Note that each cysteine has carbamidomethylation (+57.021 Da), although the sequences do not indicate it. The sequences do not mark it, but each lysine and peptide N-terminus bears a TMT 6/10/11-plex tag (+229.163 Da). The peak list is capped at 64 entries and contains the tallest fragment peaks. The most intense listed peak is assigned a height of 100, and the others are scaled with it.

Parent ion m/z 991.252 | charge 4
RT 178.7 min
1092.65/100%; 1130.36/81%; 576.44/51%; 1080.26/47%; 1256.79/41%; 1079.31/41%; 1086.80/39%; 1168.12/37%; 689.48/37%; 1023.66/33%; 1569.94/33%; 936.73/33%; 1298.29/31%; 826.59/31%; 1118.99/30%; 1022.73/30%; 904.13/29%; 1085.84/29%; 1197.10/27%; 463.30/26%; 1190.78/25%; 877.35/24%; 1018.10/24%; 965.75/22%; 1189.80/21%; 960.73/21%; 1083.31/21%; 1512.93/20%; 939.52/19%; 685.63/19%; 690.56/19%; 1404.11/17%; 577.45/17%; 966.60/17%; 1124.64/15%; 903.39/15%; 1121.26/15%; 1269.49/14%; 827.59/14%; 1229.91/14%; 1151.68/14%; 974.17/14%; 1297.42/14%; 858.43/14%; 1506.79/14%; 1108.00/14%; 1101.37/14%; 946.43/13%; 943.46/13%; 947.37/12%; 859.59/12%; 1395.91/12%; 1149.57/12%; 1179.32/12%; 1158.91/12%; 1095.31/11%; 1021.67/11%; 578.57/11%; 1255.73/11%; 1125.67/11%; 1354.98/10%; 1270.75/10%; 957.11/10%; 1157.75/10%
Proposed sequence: LEQEEYQGEGITWHNIGYTDNVGCIHLISK (confidence 99%)
Modifications: only the fixed ones
Formula: C170[13C]8H271N43[15N]2O55S
Calculated monoisotopic mass: 3960.9722 Da
Matched intensity: 30%
Bonds covered: 16 of 29
Order taken from the database: L1-E5, G8-W13, Y18-D20, G23-C24, S29-K30
Fragment ions:
1092.65/100% "none"; 1130.36/81% "none"; 576.44/51% "y3"; 1080.26/47% "none"; 1256.79/41% "none"; 1079.31/41% "b16 2+"; 1086.80/39% "none"; 1168.12/37% "none"; 689.48/37% "y4"; 1023.66/33% "none"; 1569.94/33% "none"; 936.73/33% "none"; 1298.29/31% "none"; 826.59/31% "y5"; 1118.99/30% "none"; 1022.73/30% "b15 2+"; 904.13/29% "none"; 1085.84/29% "y17 2+"; 1197.10/27% "none"; 463.30/26% "y2"; 1190.78/25% "none"; 877.35/24% "none"; 1018.10/24% "none"; 965.75/22% "b14 2+"; 1189.80/21% "none"; 960.73/21% "none"; 1083.31/21% "none"; 1512.93/20% "none"; 939.52/19% "y6"; 685.63/19% "y10 2+"; 690.56/19% "y4 iso1"; 1404.11/17% "b22 2+"; 577.45/17% "y3 iso1"; 966.60/17% "none"; 1124.64/15% "none"; 903.39/15% "none"; 1121.26/15% "none"; 1269.49/14% "none"; 827.59/14% "y5 iso1"; 1229.91/14% "none"; 1151.68/14% "none"; 974.17/14% "none"; 1297.42/14% "b20 2+"; 858.43/14% "b5"; 1506.79/14% "none"; 1108.00/14% "b17 2+"; 1101.37/14% "none"; 946.43/13% "none"; 943.46/13% "none"; 947.37/12% "none"; 859.59/12% "none"; 1395.91/12% "none"; 1149.57/12% "b7"; 1179.32/12% "none"; 1158.91/12% "none"; 1095.31/11% "none"; 1021.67/11% "b6"; 578.57/11% "none"; 1255.73/11% "y9"; 1125.67/11% "none"; 1354.98/10% "none"; 1270.75/10% "none"; 957.11/10% "none"; 1157.75/10% "none"

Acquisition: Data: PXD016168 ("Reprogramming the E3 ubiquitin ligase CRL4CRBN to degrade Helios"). The sample is from Homo sapiens. Experimental condition: run type: fraction series; strain: Jurkat; material: cells; health: T-cell acute lymphoblastic leukemia cell line; time: 4 hours; tmt channels: vehicle (DMSO) x3, ALV1 1 µM, ALV2 1 µM; fraction: 10. The proteins were cleaved with trypsin. Instrument: Orbitrap Fusion Lumos; fragmentation: CID. Fragment tolerance: 0.5 m/z.